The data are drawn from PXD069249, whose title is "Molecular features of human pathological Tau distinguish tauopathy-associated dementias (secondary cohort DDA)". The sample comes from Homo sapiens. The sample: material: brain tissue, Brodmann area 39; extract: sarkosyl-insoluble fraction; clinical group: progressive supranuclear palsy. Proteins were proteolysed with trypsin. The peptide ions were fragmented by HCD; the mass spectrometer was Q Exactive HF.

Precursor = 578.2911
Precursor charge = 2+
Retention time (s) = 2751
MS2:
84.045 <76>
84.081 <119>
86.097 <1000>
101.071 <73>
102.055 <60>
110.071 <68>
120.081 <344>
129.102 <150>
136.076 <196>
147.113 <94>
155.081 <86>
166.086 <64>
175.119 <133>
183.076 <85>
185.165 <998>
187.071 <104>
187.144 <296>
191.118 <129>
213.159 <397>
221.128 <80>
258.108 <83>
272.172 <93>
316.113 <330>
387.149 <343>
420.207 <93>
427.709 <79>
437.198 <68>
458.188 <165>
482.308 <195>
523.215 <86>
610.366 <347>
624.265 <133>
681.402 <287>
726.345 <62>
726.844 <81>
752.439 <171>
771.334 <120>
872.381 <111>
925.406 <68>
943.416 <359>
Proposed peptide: VIATFTCSGEK [secure, 99%]
Mods: none | Monoisotopic mass: 1154.5642 Da | Bonds covered: 7 of 10 | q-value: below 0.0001 | Source protein: 4-trimethylaminobutyraldehyde dehydrogenase (ALDH9A1, P49189) | Organism: Homo sapiens | Measured neutral mass: 1154.568 Da | Stretches of unproven order: V1-I2, S8-E10
What each peak is: 86.097 immonium L/I; 185.165 a2; 213.159 b2; 943.416 y9; 120.081 immonium F; 129.102 y1-H2O; 624.265 y6; 771.334 y7; 84.081 immonium K-NH3; 872.381 y8; 187.071 int(GE); 147.113 y1; 420.207 y4; 523.215 y5; 84.045 immonium E-H2O; 925.406 y9-H2O; 102.055 immonium E